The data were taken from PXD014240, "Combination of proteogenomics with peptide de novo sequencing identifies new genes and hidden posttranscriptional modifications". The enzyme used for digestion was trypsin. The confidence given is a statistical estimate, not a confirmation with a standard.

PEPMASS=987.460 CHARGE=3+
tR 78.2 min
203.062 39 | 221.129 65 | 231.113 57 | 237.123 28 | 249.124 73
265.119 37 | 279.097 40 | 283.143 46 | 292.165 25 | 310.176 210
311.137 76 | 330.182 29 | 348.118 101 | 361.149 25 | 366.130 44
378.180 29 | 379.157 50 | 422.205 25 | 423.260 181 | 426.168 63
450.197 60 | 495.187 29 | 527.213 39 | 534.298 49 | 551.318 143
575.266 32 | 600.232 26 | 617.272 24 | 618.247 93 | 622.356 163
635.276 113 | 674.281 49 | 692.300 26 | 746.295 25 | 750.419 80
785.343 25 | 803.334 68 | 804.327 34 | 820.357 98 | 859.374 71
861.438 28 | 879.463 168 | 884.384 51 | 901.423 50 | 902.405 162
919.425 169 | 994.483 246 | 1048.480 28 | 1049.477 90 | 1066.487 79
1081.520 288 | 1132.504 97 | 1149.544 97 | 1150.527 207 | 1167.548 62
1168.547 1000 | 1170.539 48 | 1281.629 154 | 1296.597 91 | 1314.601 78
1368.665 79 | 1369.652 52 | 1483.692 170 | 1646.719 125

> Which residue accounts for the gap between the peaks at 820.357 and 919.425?
Observed difference: 99.068. Matching residue: valine (V). Residue mass: 99.068.

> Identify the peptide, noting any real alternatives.
YTNAGQGQVFTFYDSLSSDEQAQLYK 99%

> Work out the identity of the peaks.
221.13: FT-CO internal
231.11: FT-H2O internal
237.12: a2
249.12: FT internal
265.12: b2
279.10: YD internal
283.14: FY-CO internal
292.17: y2-H2O
310.18: y2
311.14: FY internal
348.12: YDS-H2O internal
361.15: b3-H2O
366.13: YDS internal
379.16: b3
422.21: a4
423.26: y3
426.17: FYD internal
450.20: b4
527.21: TFYD internal
534.30: y4-NH3
551.32: y4
617.27: b6-H2O
618.25: b6-NH3
622.36: y5
635.28: b6
674.28: b7-H2O
692.30: b7
750.42: y6
803.33: b8-NH3
820.36: b8
861.44: y7-H2O
879.46: y7
901.42: b9-H2O
902.41: b9-NH3
919.43: b9
994.48: y8
1048.48: b10-H2O
1049.48: b10-NH3
1066.49: b10
1081.52: y9
1149.54: b11-H2O
1150.53: b11-NH3
1167.55: b11
1168.55: y10
1281.63: y11
1296.60: b12-H2O
1314.60: b12
1368.67: y12
1483.69: y13